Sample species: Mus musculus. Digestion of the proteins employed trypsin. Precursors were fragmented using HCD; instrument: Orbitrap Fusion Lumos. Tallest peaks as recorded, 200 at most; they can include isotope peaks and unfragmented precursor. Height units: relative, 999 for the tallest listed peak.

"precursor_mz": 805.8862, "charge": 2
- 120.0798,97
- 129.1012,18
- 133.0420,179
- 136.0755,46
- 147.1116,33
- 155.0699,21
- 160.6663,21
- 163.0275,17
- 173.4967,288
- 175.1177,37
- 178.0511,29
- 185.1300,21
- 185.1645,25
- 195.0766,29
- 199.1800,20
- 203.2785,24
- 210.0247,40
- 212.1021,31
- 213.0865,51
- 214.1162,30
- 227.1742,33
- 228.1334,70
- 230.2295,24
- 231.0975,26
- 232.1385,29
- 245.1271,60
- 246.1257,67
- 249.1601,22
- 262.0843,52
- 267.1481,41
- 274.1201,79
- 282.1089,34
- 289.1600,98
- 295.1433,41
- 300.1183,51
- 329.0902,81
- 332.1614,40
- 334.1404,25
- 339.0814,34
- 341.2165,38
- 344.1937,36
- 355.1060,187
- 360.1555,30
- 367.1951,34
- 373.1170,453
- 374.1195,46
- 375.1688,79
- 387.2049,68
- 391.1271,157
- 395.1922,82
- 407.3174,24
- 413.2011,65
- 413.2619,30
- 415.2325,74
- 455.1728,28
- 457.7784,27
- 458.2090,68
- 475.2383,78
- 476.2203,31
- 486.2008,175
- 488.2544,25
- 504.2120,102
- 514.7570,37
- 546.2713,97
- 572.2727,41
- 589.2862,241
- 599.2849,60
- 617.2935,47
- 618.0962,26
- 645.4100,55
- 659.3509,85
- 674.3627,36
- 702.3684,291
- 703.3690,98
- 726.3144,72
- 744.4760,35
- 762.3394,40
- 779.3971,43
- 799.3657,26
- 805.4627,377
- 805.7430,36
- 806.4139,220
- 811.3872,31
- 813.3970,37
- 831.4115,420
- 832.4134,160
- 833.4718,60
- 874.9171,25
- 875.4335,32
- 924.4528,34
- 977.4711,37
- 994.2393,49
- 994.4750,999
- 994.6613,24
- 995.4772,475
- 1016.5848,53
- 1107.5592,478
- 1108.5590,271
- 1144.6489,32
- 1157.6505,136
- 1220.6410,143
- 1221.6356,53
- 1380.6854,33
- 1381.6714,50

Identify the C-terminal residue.
That is arginine (R).

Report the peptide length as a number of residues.
Length: 13 residues.

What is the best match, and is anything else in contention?
ETC(+57.02)LLYEINWGGR - confident, 99%

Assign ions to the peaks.
175.1177 y1, 232.1385 y2, 289.1600 y3, 475.2383 y4, 589.2862 y5, 702.3684 y6, 831.4115 y7, 994.4750 y8, 1107.5592 y9, 1220.6410 y10, 1380.6854 y11, 231.0975 b2, 391.1271 b3, 504.2120 b4, 617.2935 b5, 458.2090 y4-NH3, 813.3970 y7-H2O, 213.0865 b2-H2O, 373.1170 b3-H2O, 486.2008 b4-H2O, 599.2849 b5-H2O, 762.3394 b6-H2O, 476.2203 a4, 199.1800 int(LL-CO), 227.1742 int(LL), 228.1334 int(IN), 246.1257 int(C(+57.02)L-CO), 262.0843 int(TC(+57.02)), 274.1201 int(C(+57.02)L), 375.1688 int(TC(+57.02)L), 387.2049 int(C(+57.02)LL), 488.2544 int(TC(+57.02)LL), 133.0420 immonium C(cam), 136.0755 immonium Y, 374.1195 b3-H2O isotope, 703.3690 y6 isotope, 832.4134 y7 isotope, 995.4772 y8 isotope, 1108.5590 y9 isotope, 1221.6356 y10 isotope